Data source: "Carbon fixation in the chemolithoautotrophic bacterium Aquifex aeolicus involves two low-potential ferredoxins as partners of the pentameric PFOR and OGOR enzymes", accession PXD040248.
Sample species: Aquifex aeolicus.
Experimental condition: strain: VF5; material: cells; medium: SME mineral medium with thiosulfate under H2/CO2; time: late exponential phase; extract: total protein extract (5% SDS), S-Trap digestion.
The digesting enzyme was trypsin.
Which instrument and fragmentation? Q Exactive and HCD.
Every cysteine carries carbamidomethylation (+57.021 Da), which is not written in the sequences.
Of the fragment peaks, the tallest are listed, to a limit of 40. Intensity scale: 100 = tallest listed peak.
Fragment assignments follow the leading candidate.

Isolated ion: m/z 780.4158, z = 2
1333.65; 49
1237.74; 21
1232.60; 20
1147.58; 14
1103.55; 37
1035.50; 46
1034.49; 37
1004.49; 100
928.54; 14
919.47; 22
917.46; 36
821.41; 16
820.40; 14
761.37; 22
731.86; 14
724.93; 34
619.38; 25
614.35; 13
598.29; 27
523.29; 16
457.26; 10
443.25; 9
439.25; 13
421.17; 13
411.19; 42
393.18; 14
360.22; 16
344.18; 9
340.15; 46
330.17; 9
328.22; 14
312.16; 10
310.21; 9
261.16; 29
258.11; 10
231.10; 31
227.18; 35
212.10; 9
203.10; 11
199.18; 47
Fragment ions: a2 = 199.18, int. TE-CO = 203.10, b2 = 227.18, int. TE = 231.10, b3-H2O = 310.21, int. TEV-H2O = 312.16, b3 = 328.22, int. TEV = 330.17, int. LTE = 344.18, b4-H2O = 439.25, int. LTEV = 443.25, b4 = 457.26, y6 = 761.37, y8 = 917.46, y9 = 1004.49, y10 = 1103.55, y11 = 1232.60, y12 = 1333.65
Proposed peptides:
1. ILTEVSGVNEEELK (90%)
Modified residues: none | Calculated monoisotopic mass: 1558.8090 Da | Source protein: SurA N-terminal domain-containing protein (aq_1694, O67599) | Organism: Aquifex aeolicus | Observed mass: 1558.817 Da | Order not fixed by the main ion series: G7-V8, N9-K14